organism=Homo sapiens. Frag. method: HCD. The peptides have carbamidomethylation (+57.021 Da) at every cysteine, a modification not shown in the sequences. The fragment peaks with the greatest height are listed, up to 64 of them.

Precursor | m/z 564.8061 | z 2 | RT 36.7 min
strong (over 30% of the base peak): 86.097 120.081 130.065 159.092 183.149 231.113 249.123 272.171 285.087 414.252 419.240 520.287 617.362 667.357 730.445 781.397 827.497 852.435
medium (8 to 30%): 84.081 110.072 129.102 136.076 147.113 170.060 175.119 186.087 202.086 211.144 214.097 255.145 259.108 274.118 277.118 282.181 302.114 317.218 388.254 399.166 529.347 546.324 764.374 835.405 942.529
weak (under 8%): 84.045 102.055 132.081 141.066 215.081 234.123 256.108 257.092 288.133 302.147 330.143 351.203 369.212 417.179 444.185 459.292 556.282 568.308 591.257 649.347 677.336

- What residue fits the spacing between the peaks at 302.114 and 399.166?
  A difference of 97.052 is observed; it matches proline (P), residue mass 97.053.

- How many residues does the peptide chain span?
  Length: 11 residues.

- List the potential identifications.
  WDPLASAAGLK (99%)

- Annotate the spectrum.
  immonium K-NH3 = 84.08 | immonium L/I = 86.10 | y(1)-H2O = 129.10 | y(1) = 147.11 | immonium W = 159.09 | a(2) = 274.12 | int PLA = 282.18 | b(2) = 302.11 | y(3) = 317.22 | int PLAS = 369.21 | y(4) = 388.25 | b(3) = 399.17 | y(9)++ = 414.25 | y(5) = 459.29 | y(6) = 546.32 | y(7) = 617.36 | y(8) = 730.45 | y(9) = 827.50 | y(10) = 942.53
Likely co-fragmented peptide: EFANFTFPR, charge 2, m/z 564.78; its peaks: y(1) = 175.12 | y(2) = 272.17 | b(2) = 277.12 | y(3) = 419.24 | y(4) = 520.29 | y(5) = 667.36 | y(6) = 781.40 | y(7) = 852.44